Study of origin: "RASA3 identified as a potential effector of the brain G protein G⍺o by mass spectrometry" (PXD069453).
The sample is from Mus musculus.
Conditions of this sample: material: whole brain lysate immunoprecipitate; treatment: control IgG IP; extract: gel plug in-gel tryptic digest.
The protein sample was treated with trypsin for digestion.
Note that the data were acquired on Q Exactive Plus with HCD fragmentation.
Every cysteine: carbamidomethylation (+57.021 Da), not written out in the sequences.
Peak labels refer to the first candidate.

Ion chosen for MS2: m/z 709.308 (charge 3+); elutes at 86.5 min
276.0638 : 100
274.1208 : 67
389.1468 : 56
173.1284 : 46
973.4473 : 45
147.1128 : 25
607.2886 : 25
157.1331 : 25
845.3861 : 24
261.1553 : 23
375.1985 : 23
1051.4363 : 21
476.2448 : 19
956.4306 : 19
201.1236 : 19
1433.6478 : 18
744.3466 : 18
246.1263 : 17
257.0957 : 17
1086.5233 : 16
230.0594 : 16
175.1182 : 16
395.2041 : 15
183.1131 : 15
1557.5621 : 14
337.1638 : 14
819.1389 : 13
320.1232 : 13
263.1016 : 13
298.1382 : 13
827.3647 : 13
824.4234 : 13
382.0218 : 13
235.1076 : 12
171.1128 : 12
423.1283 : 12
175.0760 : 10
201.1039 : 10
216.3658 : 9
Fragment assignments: {"147.1128": "y1+", "261.1553": "y2+", "375.1985": "y3+", "476.2448": "y4+", "607.2886": "y5+", "744.3466": "y6+", "845.3861": "y7+", "973.4473": "y8+", "1086.5233": "y9+", "274.1208": "b2+", "389.1468": "b3+", "956.4306": "y8-NH3+", "246.1263": "a2+", "235.1076": "int. DF-CO", "263.1016": "int. DF", "276.0638": "int. CD", "320.1232": "int. DFG"}
Likeliest peptide: ICDFGTACDIQTHMTNNK (near certain)
Theoretical neutral mass: 2124.9027 Da | Backbone bonds with an ion: 11 of 17 | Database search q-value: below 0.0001 | Protein: Mitogen-activated protein kinase kinase kinase 7 (Map3k7, Q62073) | Location: 173-190 | Protein's organism: Mus musculus | Measured neutral mass: 2124.902 Da | Order not fixed by the main ion series: I1-C2, F4-D9